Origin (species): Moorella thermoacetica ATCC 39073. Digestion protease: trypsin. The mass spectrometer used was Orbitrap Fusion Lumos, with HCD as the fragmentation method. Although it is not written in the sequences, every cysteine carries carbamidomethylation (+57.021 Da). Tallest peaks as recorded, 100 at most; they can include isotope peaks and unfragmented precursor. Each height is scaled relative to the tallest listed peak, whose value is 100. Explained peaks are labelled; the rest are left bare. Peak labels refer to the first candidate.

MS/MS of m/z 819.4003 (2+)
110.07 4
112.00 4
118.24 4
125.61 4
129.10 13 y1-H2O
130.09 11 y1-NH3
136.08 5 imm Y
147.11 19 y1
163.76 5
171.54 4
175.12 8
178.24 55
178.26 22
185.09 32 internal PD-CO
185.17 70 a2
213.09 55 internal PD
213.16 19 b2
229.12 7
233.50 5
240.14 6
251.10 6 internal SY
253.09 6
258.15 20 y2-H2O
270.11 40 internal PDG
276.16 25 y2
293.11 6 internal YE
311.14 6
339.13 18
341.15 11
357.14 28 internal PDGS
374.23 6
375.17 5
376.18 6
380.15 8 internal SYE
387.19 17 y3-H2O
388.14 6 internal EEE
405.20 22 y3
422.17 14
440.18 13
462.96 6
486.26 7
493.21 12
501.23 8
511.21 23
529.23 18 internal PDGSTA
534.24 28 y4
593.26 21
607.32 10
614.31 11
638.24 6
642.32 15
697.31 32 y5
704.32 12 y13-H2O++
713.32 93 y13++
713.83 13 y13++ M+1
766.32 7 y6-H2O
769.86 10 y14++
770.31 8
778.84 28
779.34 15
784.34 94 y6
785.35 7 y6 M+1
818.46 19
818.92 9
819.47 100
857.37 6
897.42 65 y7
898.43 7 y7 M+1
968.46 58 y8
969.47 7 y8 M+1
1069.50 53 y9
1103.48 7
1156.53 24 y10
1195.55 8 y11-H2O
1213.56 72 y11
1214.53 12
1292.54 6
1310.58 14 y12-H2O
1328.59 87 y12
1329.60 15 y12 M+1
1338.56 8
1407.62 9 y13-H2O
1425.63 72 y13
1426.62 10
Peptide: VLPDGSTALSYEEEK, 0.99
Calculated monoisotopic mass: 1636.7832 Da | Mass error: +1.7 ppm | Cleavages seen: 14 of 14 | Measured neutral mass: 1636.786 Da | Order taken from the database: none